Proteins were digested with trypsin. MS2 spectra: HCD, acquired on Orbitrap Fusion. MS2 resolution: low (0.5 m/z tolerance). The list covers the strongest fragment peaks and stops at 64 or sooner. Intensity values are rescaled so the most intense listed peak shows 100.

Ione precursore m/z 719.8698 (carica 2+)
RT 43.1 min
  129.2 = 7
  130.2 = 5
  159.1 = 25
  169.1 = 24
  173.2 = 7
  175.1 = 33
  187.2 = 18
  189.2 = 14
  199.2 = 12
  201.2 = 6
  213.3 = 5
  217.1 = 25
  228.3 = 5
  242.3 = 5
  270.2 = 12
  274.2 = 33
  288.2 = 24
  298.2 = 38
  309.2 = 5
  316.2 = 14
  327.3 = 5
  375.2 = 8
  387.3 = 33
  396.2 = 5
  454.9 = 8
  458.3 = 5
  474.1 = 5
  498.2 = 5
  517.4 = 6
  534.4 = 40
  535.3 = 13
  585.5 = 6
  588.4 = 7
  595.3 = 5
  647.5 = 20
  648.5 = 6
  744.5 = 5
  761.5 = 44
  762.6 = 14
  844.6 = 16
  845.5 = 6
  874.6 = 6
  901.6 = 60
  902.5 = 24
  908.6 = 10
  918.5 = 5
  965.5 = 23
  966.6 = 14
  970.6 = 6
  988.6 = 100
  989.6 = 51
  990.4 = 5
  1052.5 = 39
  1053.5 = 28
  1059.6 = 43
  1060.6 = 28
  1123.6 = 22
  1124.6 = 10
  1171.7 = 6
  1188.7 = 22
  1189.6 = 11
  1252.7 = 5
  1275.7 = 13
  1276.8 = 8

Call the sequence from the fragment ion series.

Converting the precursor at m/z 719.8698 (2+) to neutral mass gives 1437.725 Da.

y ladder as read from the C-terminus, with water plus a proton (19.018) as the base:
y1 175.1: +156.1 = R
y2 274.2: +99.1 = V
y3 387.3: +113.1 = L/I
y4 534.4: +147.1 = F
y5 647.5: +113.1 = L/I
y6 761.5: +114.0 = N
y7 908.6: +147.1 = maybe F, or M(+15.99)
y8 965.5: +56.9 = G
y10 1123.6: +158.1 = a gap (could be A + S, or G + T, in either order)
y11 1252.7: +129.1 = E
Subtract the last y ion from the whole peptide (MH+): 186.0 = a gap (could be W, or A + D, or E + G, or S + V, in either order)

Reading the b ions from the N-terminus, with a proton (1.007) as the start:
b 187.2: +186.2 = a gap (could be W, or A + D, or E + G, or S + V, in either order)
b 316.2: +129.0 = E
b 474.1: +157.9 = a gap (could be A + S, or G + T, in either order)

Putting the steps together: {186.2}E{157.9}G{147.1}NLFLVR. This is not a full sequence. Leu and Ile weigh the same, so both are written L.

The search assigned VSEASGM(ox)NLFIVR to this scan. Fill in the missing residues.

186.2: VS, 186.100 by calculation
157.9: AS, 158.069 by calculation
147.1: M(ox), 147.035 by calculation
The peptide's calculated mass is 1437.729 Da.

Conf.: very strong
Peak assignments:
mz,ion
175.1,y1 +R
274.2,y2 +V
387.3,y3 +I
534.4,y4 +F
647.5,y5 +L
761.5,y6 +N
908.6,y7 +M(ox)
454.9,y7^2
965.5,y8 +G
1123.6,y10 +AS
1252.7,y11 +E
187.2,b2 +VS
316.2,b3 +E
474.1,b5 +AS
517.4,y4-NH3
744.5,y6-NH3
169.1,b2-H2O
298.2,b3-H2O
159.1,a2
288.2,a3
1052.5,y9 or b10
535.3,y4 iso1
648.5,y5 iso1
762.6,y6 iso1
966.6,y8 iso1
1124.6,y10 iso1